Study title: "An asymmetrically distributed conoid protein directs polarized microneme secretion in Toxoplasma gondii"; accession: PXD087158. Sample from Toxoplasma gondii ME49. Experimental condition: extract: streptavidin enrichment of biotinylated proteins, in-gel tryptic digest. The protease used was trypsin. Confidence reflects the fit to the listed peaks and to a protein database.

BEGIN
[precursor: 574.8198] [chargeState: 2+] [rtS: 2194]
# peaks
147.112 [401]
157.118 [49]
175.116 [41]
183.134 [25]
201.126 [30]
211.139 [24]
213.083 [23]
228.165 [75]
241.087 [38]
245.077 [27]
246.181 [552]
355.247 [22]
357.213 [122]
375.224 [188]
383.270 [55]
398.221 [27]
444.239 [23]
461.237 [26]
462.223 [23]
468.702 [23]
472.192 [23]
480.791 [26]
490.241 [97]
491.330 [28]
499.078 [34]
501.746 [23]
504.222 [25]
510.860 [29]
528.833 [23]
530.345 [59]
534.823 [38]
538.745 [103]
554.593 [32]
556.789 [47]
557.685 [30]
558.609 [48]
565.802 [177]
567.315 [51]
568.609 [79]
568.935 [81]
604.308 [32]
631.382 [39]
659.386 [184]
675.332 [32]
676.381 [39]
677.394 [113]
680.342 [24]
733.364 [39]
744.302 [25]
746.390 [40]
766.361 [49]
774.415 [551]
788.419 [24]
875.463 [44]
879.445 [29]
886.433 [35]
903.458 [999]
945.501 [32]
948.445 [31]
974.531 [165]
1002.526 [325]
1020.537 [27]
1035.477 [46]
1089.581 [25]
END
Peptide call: RLIFEN[Deamidated]EVK
Confidence: 0.99
Runners-up: none
Elemental formula: C52H85N13O16
Monoisotopic mass: 1147.6237 Da
Share of listed intensity explained: 64%
Bonds covered: 7 of 8
Organism: Toxoplasma gondii
Residues the ladder does not order: R1-L2
What each peak is:
m/z 147.112: y1
m/z 246.181: y2
m/z 375.224: y3
m/z 766.361: y6
m/z 879.445: y7
m/z 530.345: b4
m/z 659.386: b5
m/z 774.415: b6
m/z 903.458: b7
m/z 1002.526: b8
m/z 357.213: y3-H2O
m/z 886.433: b7-NH3
m/z 875.463: a7
m/z 974.531: a8
m/z 245.077: internal-EN[Deamidated]